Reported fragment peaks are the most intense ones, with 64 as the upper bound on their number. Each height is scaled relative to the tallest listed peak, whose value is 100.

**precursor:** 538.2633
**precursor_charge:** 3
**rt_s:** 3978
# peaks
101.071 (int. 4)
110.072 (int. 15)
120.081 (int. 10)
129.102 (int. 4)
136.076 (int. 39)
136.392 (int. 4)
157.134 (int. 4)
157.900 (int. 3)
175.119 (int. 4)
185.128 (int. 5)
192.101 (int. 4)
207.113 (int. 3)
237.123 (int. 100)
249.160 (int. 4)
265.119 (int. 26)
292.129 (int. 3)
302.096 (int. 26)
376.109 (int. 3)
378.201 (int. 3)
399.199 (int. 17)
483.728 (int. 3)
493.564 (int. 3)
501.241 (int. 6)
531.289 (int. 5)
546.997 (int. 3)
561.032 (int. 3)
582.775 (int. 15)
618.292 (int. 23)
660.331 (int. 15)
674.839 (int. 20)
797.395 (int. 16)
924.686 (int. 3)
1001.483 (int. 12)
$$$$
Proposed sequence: TYIAYGFHEELNR
Probability correct: 0.99
Calculated monoisotopic mass: 1611.7682 Da | Error: -0.1 ppm | Bonds covered: 8 of 12
Annotated peaks:
175.12  y1
531.29  y4
660.33  y5
797.40  y6
399.20  y6^2
1001.48  y8
501.24  y8^2
582.78  y9^2
618.29  y10^2
674.84  y11^2
265.12  b2
378.20  b3
237.12  a2
157.13  internal-IA-CO
185.13  internal-IA
292.13  internal-AYG
110.07  imm H
120.08  imm F
136.08  imm Y

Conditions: The sample material stems from Arabidopsis thaliana. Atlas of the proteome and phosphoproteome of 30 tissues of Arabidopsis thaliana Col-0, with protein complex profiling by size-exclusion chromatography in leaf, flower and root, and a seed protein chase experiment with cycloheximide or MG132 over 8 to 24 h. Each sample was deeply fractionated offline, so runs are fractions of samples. Conditions of this sample: strain: Columbia-0; genotype: wild type. Protease for the digest: trypsin. Mass spectrometer: Q Exactive HF. Fragmentation method: HCD.